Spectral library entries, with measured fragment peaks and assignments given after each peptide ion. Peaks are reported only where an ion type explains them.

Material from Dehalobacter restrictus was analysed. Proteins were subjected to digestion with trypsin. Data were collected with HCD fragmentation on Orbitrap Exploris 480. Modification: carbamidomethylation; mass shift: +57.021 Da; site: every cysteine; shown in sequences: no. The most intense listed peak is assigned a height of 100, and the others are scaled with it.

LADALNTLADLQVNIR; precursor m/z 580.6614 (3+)
(157.133, 29) "a2"
(175.119, 22) "y1"
(185.129, 27) "b2"
(187.072, 10) "AD internal"
(187.144, 6) "TL-CO internal"
(198.088, 5) "NT-H2O internal"
(200.139, 9) "LN-CO internal"
(201.124, 14) "DL-CO internal"
(215.139, 5) "TL internal"
(216.098, 10) "NT internal"
(228.134, 11) "LN internal"
(229.119, 5) "DL internal"
(242.150, 9) "LQ internal"
(258.109, 10) "ADA internal"
(288.203, 10) "y2"
(300.156, 27) "b3"
(311.171, 8) "LNT-H2O internal"
(329.182, 9) "LNT internal"
(343.198, 8) "a4"
(357.177, 7) "DLQ internal"
(371.192, 25) "b4"
(385.219, 8) "y3-NH3"
(402.246, 35) "y3"
(456.282, 9) "a5"
(484.277, 16) "b5"
(501.314, 79) "y4"
(598.318, 13) "b6"
(612.345, 19) "y5-NH3"
(629.373, 86) "y5"
(681.356, 21) "b7-H2O"
(682.344, 22) "b7-NH3"
(699.367, 25) "b7"
(742.457, 50) "y6"
(795.432, 5) "b8-NH3"
(840.453, 7) "y7-NH3"
(857.483, 70) "y7"
(910.510, 6) "y8-H2O"
(911.495, 7) "y8-NH3"
(928.520, 100) "y8"
(1041.606, 14) "y9"
P(correct): 99%

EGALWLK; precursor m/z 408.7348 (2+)
(129.066, 4) "GA internal"
(129.102, 36) "y1-H2O"
(130.086, 46) "y1-NH3"
(147.113, 94) "y1"
(157.133, 13) "AL-CO internal"
(159.077, 4) "a2"
(159.092, 78) "Imm-W"
(169.061, 23) "b2-H2O"
(185.129, 6) "AL internal"
(187.071, 6) "b2"
(240.098, 4) "b3-H2O"
(242.150, 5) "GAL internal"
(242.187, 9) "y2-H2O"
(243.170, 3) "y2-NH3"
(258.109, 3) "b3"
(260.197, 91) "y2"
(272.176, 43) "LW-CO internal"
(280.184, 9) "y4++"
(300.171, 34) "LW internal"
(315.703, 2) "y5++"
(353.182, 11) "b4-H2O"
(371.208, 8) "ALW internal"
(428.231, 6) "GALW internal"
(429.251, 6) "y3-NH3"
(446.276, 100) "y3"
(539.261, 23) "b5-H2O"
(559.360, 44) "y4"
(630.398, 15) "y5"
(687.418, 12) "y6"
P(correct): 99%

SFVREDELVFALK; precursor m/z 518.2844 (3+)
(120.081, 85) "Imm-F"
(129.102, 31) "y1-H2O"
(130.086, 17) "y1-NH3"
(147.113, 38) "y1"
(157.134, 12) "AL-CO internal"
(185.129, 8) "AL internal"
(185.165, 4) "LV-CO internal"
(191.118, 10) "FA-CO internal"
(207.113, 100) "a2"
(213.160, 4) "LV internal"
(219.113, 13) "FA internal"
(219.149, 6) "FV-CO internal"
(235.108, 13) "b2"
(242.187, 4) "y2-H2O"
(247.145, 9) "FV internal"
(260.197, 26) "y2"
(318.182, 17) "VFA internal"
(331.234, 19) "y3"
(478.302, 42) "y4"
(500.246, 16) "VRED internal"
(577.370, 26) "y5"
(650.867, 5) "y11-H2O++"
(659.872, 34) "y11++"
(690.454, 7) "y6"
(733.409, 6) "y12++"
(734.346, 24) "b6"
(835.394, 10) "a7"
(863.389, 57) "b7"
(948.479, 5) "a8"
(976.472, 20) "b8"
P(correct): 99%